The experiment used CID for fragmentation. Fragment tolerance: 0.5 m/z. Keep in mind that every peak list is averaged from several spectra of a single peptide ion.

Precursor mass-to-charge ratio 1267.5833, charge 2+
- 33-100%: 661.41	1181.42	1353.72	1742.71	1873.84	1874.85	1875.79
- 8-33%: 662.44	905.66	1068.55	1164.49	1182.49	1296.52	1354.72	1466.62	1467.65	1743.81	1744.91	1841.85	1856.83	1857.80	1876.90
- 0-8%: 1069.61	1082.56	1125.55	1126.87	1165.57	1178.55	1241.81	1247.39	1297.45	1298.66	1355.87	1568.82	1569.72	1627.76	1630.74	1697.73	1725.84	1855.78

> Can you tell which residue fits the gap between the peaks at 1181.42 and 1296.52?
Peak-to-peak difference 115.10; matches aspartate (D), residue mass 115.03.

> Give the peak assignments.
661.41: b3
662.44: b3 13C
905.66: b5
1068.55: b6
1069.61: b6 13C
1125.55: b7
1164.49: y10-NH3
1165.57: y10-NH3 13C
1181.42: y10
1182.49: y10 13C
1296.52: y11
1297.45: y11 13C
1353.72: b9
1354.72: b9 13C
1466.62: y13
1467.65: y13 13C
1627.76: b11
1725.84: b12-NH3
1742.71: b12
1743.81: b12 13C
1841.85: b13
1855.78: y16-H2O
1856.83: y16-NH3
1857.80: y16-NH3 13C
1873.84: y16
1874.85: y16 13C

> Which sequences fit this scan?
(+304.21)-ENIPFYGIDC(+57.02)NDVGTNDMR
Chance of being right: 99%
Not ruled out: -

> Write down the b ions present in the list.
b3, b5, b6, b7, b9, b11, b12 and b13.

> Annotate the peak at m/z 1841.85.
That peak, m/z 1841.85, is b13: the first 13 residues (ENIPFYGIDCNDV), charge 1+.

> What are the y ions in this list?
y10, y11, y13 and y16.

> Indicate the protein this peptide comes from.
T-complex protein 1 subunit epsilon (CCT5, O04450), residues 480 to 498.